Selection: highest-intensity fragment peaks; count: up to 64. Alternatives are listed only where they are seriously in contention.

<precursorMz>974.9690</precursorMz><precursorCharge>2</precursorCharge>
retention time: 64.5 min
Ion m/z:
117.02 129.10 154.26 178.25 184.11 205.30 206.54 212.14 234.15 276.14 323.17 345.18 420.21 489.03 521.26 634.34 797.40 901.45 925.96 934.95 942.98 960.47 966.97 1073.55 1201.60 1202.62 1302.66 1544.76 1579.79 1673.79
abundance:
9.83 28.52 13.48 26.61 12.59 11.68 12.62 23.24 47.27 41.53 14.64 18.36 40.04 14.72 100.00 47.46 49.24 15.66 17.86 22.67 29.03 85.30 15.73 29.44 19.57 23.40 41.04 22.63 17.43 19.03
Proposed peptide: M(ox)KENQTQIYYITGESK
Confidence: 0.99
Not ruled out: none in contention
Molecular formula: C84H133N21O30S | Theoretical neutral mass: 1947.9248 Da | Mass error: -0.7 ppm | Explained intensity: 76% | Backbone bonds with an ion: 12 of 15 | From protein: Heat shock protein 90 (hsp-90, Q18688) | Residues: 454-469 | Measured neutral mass: 1947.923 Da
Explained peaks: y2 (234.15), y4 (420.21), y5 (521.26), y6 (634.34), y7 (797.40), y8 (960.47), y9 (1073.55), y10 (1201.60), y11 (1302.66), y13 (1544.76), y14 (1673.79), y15++ (901.45), b2 (276.14), y1-H2O (129.10), y3-H2O (345.18), b2-CH4SO (212.14), p-CH4SO++ (942.98)

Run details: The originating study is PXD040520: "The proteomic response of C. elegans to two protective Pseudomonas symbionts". Sampled organism(s): Caenorhabditis elegans. Sample details: material: whole body; genotype: wild type; treatment: Escherichia coli OP50 (control); time: 12 h post L4 (young adult); medium: peptone-free medium plates. The peptides come from proteins digested with trypsin. Instrument: Orbitrap Fusion Lumos (fragmentation by HCD).